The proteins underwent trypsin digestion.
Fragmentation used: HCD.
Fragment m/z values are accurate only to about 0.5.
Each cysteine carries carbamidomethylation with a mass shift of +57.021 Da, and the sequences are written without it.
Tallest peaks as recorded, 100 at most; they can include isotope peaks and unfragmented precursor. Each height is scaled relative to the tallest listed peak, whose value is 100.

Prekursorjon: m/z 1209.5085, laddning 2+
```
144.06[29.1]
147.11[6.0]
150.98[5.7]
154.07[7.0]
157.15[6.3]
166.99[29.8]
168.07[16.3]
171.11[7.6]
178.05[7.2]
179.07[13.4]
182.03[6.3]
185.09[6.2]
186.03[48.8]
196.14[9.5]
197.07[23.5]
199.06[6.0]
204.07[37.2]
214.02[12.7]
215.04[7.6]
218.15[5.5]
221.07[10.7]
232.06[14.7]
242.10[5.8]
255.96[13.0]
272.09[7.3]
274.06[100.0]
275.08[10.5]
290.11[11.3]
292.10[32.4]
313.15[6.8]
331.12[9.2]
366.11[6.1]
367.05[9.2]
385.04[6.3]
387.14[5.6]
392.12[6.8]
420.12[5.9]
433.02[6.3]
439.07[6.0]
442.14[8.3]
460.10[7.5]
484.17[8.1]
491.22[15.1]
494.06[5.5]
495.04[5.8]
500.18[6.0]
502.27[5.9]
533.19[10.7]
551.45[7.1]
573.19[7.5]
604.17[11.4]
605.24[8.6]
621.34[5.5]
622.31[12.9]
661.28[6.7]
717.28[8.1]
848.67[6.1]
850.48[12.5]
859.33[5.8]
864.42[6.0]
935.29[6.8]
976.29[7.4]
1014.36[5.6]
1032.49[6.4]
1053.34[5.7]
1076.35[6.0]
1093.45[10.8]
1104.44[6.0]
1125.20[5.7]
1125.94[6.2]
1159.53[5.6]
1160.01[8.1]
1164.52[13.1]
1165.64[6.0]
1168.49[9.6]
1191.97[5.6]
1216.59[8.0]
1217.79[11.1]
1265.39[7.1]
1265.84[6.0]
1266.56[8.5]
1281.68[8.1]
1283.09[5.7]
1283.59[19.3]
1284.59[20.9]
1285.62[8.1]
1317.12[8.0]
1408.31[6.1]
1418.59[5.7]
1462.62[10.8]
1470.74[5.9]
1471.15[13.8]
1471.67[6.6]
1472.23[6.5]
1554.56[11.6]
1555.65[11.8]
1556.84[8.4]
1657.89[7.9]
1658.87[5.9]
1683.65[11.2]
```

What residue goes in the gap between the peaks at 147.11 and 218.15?
The match is alanine (A): gap 71.04, residue mass 71.04.

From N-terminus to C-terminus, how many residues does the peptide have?
It has 22 residues.

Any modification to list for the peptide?
The answer is no.

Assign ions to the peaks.
147.11 is y1 +K, 218.15 is y2 +A, 331.12 is y3 +I, 491.22 is y4 +C, 850.48 is y7 +TEE, 1093.45 is y9 +EN, 1164.52 is y10 +A, 1554.56 is y13 +CET, 1683.65 is y14 +E, 292.10 is b3 +SGF, 494.06 is b5 +SD, 622.31 is b7 +GA, 864.42 is b9 +IE, 313.15 is y3-H2O, 1076.35 is y9-NH3, 274.06 is b3-H2O, 533.19 is b6-H2O, 604.17 is b7-H2O, 717.28 is b8-H2O, 1165.64 is y10 M+1, 1555.65 is y13 M+1

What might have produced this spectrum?
SGFSDGAIECETAENTEECIAK
Conf.: very high